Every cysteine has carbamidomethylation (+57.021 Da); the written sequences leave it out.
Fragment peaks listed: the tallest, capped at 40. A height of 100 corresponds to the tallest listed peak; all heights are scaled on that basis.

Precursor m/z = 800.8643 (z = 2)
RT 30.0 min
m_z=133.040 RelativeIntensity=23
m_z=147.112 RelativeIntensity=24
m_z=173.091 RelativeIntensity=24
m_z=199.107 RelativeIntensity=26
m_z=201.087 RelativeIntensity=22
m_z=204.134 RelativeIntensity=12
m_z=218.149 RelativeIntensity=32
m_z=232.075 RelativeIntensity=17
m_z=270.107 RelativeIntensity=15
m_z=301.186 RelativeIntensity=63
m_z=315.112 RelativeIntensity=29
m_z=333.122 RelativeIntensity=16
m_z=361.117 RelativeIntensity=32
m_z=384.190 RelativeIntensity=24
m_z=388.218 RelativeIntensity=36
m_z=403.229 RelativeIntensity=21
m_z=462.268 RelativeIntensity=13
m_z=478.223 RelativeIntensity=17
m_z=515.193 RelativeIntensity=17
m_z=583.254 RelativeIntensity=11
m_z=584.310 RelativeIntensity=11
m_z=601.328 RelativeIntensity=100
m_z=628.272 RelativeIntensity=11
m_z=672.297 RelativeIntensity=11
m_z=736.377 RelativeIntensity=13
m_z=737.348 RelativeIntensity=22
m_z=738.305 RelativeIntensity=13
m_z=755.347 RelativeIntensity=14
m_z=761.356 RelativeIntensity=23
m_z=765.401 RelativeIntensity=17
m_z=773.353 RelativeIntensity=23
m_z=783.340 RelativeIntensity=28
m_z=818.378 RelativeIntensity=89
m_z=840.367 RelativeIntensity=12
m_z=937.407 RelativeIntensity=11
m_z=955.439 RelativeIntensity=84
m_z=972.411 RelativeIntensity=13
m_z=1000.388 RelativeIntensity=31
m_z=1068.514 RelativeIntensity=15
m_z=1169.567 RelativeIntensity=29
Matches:
1. AECATLHGCPTGQAK, 99%
Calculated monoisotopic mass: 1599.7134 Da
Intensity explained: 67%
Cleavages seen: 11 of 14
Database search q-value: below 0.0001
Marked peaks:
m_z=133.040 RelativeIntensity=23 label=unknown
m_z=147.112 RelativeIntensity=24 label=y1
m_z=173.091 RelativeIntensity=24 label=a2
m_z=199.107 RelativeIntensity=26 label=PT internal
m_z=201.087 RelativeIntensity=22 label=b2
m_z=204.134 RelativeIntensity=12 label=unknown
m_z=218.149 RelativeIntensity=32 label=y2
m_z=232.075 RelativeIntensity=17 label=CA internal
m_z=270.107 RelativeIntensity=15 label=unknown
m_z=301.186 RelativeIntensity=63 label=unknown
m_z=315.112 RelativeIntensity=29 label=GCP internal
m_z=333.122 RelativeIntensity=16 label=a3
m_z=361.117 RelativeIntensity=32 label=b3
m_z=384.190 RelativeIntensity=24 label=unknown
m_z=388.218 RelativeIntensity=36 label=unknown
m_z=403.229 RelativeIntensity=21 label=y4
m_z=462.268 RelativeIntensity=13 label=unknown
m_z=478.223 RelativeIntensity=17 label=y9(2+)
m_z=515.193 RelativeIntensity=17 label=b5-H2O
m_z=583.254 RelativeIntensity=11 label=unknown
m_z=584.310 RelativeIntensity=11 label=unknown
m_z=601.328 RelativeIntensity=100 label=y6
m_z=628.272 RelativeIntensity=11 label=unknown
m_z=672.297 RelativeIntensity=11 label=unknown
m_z=736.377 RelativeIntensity=13 label=unknown
m_z=737.348 RelativeIntensity=22 label=unknown
m_z=738.305 RelativeIntensity=13 label=unknown
m_z=755.347 RelativeIntensity=14 label=a7
m_z=761.356 RelativeIntensity=23 label=y7
m_z=765.401 RelativeIntensity=17 label=unknown
m_z=773.353 RelativeIntensity=23 label=unknown
m_z=783.340 RelativeIntensity=28 label=b7
m_z=818.378 RelativeIntensity=89 label=y8
m_z=840.367 RelativeIntensity=12 label=b8
m_z=937.407 RelativeIntensity=11 label=unknown
m_z=955.439 RelativeIntensity=84 label=y9
m_z=972.411 RelativeIntensity=13 label=unknown
m_z=1000.388 RelativeIntensity=31 label=b9
m_z=1068.514 RelativeIntensity=15 label=y10
m_z=1169.567 RelativeIntensity=29 label=y11

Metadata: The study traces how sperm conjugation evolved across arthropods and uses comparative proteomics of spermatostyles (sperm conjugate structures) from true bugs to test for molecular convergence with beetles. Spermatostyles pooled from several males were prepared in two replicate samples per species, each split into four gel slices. Experimental condition: organism: Cuerna striata; material: spermatostyles (pooled from several males); extract: SDS-PAGE gel slice, in-gel tryptic digest; fraction: gel slice 3. Proteins were cut into peptides with trypsin. Recorded on Orbitrap Fusion Lumos.